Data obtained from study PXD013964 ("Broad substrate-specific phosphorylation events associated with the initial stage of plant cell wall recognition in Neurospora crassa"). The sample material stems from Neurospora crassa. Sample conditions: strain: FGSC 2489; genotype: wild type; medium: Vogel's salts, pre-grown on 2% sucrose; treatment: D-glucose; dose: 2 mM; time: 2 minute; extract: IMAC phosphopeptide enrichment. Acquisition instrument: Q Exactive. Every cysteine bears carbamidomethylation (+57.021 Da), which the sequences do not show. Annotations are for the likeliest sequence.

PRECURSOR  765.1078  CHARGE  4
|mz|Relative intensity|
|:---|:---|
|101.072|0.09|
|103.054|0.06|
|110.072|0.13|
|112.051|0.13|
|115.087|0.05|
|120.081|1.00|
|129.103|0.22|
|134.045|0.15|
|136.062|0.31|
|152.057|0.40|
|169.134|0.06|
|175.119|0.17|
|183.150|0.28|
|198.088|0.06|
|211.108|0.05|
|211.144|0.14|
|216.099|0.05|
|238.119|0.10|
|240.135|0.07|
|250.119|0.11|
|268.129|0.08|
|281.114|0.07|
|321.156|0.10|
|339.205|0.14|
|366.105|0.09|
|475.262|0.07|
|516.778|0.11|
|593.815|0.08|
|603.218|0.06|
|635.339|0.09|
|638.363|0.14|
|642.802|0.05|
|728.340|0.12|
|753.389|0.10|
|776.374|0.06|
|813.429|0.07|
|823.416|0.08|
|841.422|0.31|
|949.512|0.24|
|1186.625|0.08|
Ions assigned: -
Interpretation: unknown